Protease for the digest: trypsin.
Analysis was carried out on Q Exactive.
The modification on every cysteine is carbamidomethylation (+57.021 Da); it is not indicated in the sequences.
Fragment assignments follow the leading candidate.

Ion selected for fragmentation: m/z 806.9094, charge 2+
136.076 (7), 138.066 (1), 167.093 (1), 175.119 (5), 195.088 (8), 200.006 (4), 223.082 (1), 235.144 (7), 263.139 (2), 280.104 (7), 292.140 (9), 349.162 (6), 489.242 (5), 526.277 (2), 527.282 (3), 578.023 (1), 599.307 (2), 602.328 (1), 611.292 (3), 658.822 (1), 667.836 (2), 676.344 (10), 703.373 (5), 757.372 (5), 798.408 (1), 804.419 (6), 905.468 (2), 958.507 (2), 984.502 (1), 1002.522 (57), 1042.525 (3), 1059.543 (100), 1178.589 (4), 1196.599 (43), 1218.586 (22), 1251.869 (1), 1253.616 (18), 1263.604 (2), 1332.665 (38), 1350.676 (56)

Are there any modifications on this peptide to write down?
None to report.

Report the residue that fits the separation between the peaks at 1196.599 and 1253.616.
With a residue mass of 57.021, glycine (G) matches the gap of 57.017.

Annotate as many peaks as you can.
175.12 y1 +R, 489.24 y4 +ANE, 602.33 y5 +I, 703.37 y6 +T, 804.42 y7 +T, 905.47 y8 +T, 1002.52 y9 +P, 1059.54 y10 +G, 1196.60 y11 +H, 1253.62 y12 +G, 1350.68 y13 +P, 757.37 y14 2+ +Y, 263.14 b2 +VY, 611.29 b6, 984.50 y9-H2O, 1042.53 y10-NH3, 1178.59 y11-H2O, 1332.67 y13-H2O, 235.14 a2, 167.09 int(GH-CO), 195.09 int(GH), 292.14 int(PGH), 349.16 int(PGHG), 136.08 imm(Y)

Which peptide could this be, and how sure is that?
VYPGHGPTTTIANER
Probability correct: 99%
Also possible: none